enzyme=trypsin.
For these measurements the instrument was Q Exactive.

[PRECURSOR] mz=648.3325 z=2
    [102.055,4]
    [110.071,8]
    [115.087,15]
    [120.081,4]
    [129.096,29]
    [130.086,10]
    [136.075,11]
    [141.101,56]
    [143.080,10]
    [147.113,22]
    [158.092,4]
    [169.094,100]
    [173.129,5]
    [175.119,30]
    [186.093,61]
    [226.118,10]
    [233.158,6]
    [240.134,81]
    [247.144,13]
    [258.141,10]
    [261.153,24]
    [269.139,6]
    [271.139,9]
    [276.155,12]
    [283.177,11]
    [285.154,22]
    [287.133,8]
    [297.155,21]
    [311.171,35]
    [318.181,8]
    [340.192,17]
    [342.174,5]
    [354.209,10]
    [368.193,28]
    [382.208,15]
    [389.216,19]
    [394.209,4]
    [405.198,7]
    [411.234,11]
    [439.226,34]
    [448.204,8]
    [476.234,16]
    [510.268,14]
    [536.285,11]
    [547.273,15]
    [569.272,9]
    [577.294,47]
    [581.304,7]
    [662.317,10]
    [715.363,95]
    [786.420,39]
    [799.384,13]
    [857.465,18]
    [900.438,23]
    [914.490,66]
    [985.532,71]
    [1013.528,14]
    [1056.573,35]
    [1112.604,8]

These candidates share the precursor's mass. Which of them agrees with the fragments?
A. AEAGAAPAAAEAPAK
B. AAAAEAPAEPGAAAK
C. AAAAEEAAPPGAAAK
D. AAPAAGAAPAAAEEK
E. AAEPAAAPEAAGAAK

D: AAPAAGAAPAAAEEK. Match counts for b and y ions: 1 for A, 4 for B, 4 for C, 14 for D and 3 for E.

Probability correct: 99%
Annotation: imm(E) at 102.06; a2 at 115.09; y1-NH3 at 130.09; b2 at 143.08; y1 at 147.11; b3 at 240.13; y2-H2O at 258.14; internal-AAGA at 271.14; y2 at 276.16; a4 at 283.18; internal-PAAG at 297.16; b4 at 311.17; internal-PAAGA at 368.19; b5 at 382.21; y3 at 405.20; a6 at 411.23; b6 at 439.23; y4 at 476.23; b7 at 510.27; y5 at 547.27; y13++ at 577.29; b8 at 581.30; y7 at 715.36